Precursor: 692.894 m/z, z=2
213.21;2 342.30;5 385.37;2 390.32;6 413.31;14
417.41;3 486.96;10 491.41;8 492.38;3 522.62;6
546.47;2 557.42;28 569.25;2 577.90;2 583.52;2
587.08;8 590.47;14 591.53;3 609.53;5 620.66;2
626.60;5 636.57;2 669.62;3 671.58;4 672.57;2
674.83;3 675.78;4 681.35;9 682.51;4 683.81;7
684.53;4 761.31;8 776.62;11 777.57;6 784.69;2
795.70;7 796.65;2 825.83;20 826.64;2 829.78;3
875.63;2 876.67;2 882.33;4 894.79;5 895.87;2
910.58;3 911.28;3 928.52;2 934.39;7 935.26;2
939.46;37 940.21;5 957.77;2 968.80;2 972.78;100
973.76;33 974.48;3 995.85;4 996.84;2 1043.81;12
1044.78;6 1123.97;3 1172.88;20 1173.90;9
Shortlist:
1. LVEAPVSVVTGASR: confident
Modifications: none
Chemical formula: C60H105N17O20
Calculated monoisotopic mass: 1383.7722 Da
Cleavages seen: 9 of 13
Peaks accounted for:
213.21,b2
342.30,b3
385.37,a4
390.32,y4
413.31,b4
486.96,y10++
491.41,y5
522.62,y11++
587.08,y12++
590.47,y6
609.53,b6
636.57,y13++
671.58,y7-H2O
776.62,y8
795.70,b8
796.65,b8 isotope
876.67,b9-H2O
894.79,b9
895.87,b9 isotope
972.78,y10
973.76,y10 isotope
995.85,b10
996.84,b10 isotope
1043.81,y11
1044.78,y11 isotope
1123.97,b12
1172.88,y12
1173.90,y12 isotope

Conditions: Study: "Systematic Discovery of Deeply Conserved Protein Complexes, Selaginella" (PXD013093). Sampled organism(s): Selaginella moellendorffii. Conditions of this sample: run type: fraction series; material: green tissue; extract: native protein extract, size exclusion chromatography; fraction: SEC fraction 23. Protein cleavage by trypsin. Instrument used: Orbitrap Fusion Lumos. Fragment masses are of low resolution, good to about 0.5 m/z.